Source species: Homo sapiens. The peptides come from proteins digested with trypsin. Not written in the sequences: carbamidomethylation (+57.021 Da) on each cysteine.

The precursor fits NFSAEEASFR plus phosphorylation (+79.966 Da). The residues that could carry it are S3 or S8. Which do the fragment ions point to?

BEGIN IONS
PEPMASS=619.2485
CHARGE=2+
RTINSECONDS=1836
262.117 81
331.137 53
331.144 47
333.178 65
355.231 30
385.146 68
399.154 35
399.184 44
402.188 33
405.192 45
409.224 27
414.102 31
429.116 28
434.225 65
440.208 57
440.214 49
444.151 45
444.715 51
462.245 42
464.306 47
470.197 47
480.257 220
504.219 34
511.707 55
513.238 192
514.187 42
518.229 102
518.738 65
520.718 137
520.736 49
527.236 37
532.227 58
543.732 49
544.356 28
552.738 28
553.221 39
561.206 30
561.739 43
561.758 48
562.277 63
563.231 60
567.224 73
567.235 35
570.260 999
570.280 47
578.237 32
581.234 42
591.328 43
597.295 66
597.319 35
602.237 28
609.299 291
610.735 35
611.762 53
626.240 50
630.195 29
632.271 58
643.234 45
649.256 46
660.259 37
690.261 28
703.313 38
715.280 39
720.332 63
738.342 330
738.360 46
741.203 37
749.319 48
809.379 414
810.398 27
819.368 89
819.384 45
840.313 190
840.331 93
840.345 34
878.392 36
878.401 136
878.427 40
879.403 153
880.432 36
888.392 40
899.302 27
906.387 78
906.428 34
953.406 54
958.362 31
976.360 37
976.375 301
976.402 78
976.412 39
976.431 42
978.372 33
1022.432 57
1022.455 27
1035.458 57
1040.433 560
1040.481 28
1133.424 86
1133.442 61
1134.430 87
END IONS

Fits S3, not S8: y5 at 609.299, y6 at 738.342 and y7 at 809.379. It sits on S3: NFS[+79.9663]AEEASFR.

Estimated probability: 99%
Annotated peaks: b2 (262.117), b3-98 (331.137), y7^2 (405.192), y3 (409.224), b3 (429.116), y4-18 (462.245), y4 (480.257), y9-98^2 (513.238), y9-18^2 (553.221), p-98^2 (570.260), y5 (609.299), p-17^2 (610.735), b6-98 (660.259), y6-18 (720.332), y6 (738.342), b6-17 (741.203), y7 (809.379), y8-98 (878.401), y8-98 iso1 (879.403), y8-18 (958.362), y8 (976.375)